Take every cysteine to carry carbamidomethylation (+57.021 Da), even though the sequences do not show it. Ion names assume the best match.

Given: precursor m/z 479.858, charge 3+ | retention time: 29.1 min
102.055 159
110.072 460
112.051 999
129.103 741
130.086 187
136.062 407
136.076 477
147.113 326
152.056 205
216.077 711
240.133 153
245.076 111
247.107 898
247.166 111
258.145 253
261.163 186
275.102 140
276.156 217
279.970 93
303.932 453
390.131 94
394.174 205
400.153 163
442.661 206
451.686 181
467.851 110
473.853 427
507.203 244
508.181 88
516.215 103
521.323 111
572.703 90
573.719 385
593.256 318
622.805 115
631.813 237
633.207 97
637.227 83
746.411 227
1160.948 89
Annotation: 102.055: Imm-E | 110.072: Imm-H | 129.103: y1-18 | 130.086: y1-17 | 136.076: Imm-Y | 147.113: y1 | 245.076: int DE | 258.145: y2-18 | 275.102: b2-17 | 276.156: y2 | 390.131: b3-17 | 394.174: y7^2 | 442.661: b8-18^2 | 451.686: y8^2 | 473.853: precursor-18^3 | 507.203: y9-18^2 | 508.181: b9-18^2 | 516.215: y9^2 | 572.703: b10-18^2 | 573.719: y10^2 | 593.256: y5 | 633.207: b5-18 | 637.227: b11-18^2
Matches:
1. QYDEDGHGMEEK (confidence 99%)
Modifications: none
Molecular formula: C58H84N16O25S
Calculated monoisotopic mass: 1436.5514 Da
Bonds covered: 7 of 11
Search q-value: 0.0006
Protein match: Kinesin light chain 4 (Klc4, Q9DBS5)
Location: 155-166
Precursor neutral mass: 1436.552 Da

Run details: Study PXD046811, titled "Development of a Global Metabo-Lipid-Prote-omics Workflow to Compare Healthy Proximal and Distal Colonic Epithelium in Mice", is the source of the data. Sample: Mus musculus. Recorded for this sample: genotype: wild type; health: healthy. The peptides come from proteins digested with trypsin. The fragmentation method was HCD, and the measurements were made on Q Exactive HF-X.